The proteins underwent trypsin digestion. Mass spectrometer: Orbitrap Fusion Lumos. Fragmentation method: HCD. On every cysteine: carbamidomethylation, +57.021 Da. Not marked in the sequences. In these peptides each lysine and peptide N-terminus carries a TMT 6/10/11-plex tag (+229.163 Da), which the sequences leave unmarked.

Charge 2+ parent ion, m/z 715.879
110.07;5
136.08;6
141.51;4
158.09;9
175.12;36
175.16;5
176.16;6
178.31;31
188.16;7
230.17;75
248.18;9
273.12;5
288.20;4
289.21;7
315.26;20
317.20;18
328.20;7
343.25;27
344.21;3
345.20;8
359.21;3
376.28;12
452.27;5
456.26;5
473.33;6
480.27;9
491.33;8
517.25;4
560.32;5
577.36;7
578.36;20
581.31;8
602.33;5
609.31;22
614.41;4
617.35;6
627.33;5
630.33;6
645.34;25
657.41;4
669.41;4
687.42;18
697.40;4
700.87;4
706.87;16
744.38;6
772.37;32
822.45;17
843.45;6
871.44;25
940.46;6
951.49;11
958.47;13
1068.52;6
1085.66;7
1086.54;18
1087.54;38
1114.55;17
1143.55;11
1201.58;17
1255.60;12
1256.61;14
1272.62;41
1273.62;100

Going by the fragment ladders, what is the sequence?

The neutral mass is 1429.743 Da for the 2+ precursor at m/z 715.879.

y series, C-terminal end first, starting from the mass of water plus a proton (19.018):
y1 175.12: +156.10 = R
y2 288.20: +113.08 = L/I
y ion 560.32: +272.12 = a gap (residues unknown)
y ion 822.45: +262.13 = a gap that could be V + Y
y ion 951.49: +129.04 = E
y ion 1114.55: +163.06 = Y
Delta mass, final y ion to intact peptide (MH+): 316.20 = S with the terminal +229.16

b series, read from the N-terminus, starting from a proton (1.007):
b1 317.20: +316.19 = S with the terminal +229.16
b2 480.27: +163.07 = Y
b3 609.31: +129.04 = E
b4 772.37: +163.06 = Y
b5 871.44: +99.07 = V
b6 958.47: +87.03 = S
b7 1086.54: +128.07 = Q
b8 1143.55: +57.01 = G
End of the b ladder to MH+ - H2O: 269.19 = a gap that could be L/I + R

SYEYVSQGLR, calculated mass 1429.740 Da, is the peptide that was matched. Telling L from I takes more than these masses.

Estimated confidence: 0.99
Interpreted peaks: whole tag 230.17; y1 175.12; b4 772.37; b5 871.44; b3 609.31; b7 1086.54; b1 317.20; y7 822.45; y9 1114.55; precursor-H2O²⁺ 706.87; b6 958.47; y8 951.49; b8 1143.55; y1-NH3 158.09; b2 480.27; a3 581.31; y3-NH3 328.20; a1 289.21; b7-H2O 1068.52; b6-H2O 940.46; a4 744.38; a5 843.45; imm. Y 136.08; a2 452.27; y4-NH3 456.26; internal SQG 273.12; y5 560.32; y2 288.20